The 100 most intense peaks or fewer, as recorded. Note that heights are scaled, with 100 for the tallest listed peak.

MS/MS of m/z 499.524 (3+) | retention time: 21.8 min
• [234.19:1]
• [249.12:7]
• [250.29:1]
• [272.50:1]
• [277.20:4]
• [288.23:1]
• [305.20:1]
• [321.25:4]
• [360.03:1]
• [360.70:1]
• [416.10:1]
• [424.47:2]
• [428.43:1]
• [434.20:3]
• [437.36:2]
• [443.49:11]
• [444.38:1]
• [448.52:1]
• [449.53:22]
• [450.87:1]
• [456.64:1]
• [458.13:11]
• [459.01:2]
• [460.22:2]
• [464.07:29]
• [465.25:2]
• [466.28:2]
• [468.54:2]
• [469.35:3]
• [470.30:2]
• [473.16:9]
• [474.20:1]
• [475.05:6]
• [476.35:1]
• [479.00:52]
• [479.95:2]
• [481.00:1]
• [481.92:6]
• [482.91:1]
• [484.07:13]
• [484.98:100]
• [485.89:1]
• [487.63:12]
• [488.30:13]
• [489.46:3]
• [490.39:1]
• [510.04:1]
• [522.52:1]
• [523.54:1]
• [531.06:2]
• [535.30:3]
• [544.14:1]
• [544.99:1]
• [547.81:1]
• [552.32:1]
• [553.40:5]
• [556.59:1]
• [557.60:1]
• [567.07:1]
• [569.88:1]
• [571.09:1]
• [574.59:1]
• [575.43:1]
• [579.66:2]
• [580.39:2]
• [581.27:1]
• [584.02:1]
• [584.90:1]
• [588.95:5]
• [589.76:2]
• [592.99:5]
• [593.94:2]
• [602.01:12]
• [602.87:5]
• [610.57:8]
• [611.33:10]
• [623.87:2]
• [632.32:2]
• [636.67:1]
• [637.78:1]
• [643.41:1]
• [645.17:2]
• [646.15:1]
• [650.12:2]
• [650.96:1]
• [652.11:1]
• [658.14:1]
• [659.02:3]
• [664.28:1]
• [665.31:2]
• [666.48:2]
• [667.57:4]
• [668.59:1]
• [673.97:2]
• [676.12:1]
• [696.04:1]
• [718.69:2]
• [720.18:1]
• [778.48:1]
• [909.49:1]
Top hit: no peptide assigned
Observed mass: 1495.550 Da

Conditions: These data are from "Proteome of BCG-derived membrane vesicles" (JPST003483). The sample analysed here came from Mycobacterium tuberculosis variant bovis BCG. Sample conditions: strain: BCG; material: membrane vesicles; extract: SDS-PAGE in-gel tryptic digest. The proteins had been digested by trypsin. Run on LTQ Orbitrap Velos Pro. Fragments were measured at unit resolution, so match them within 0.5 m/z.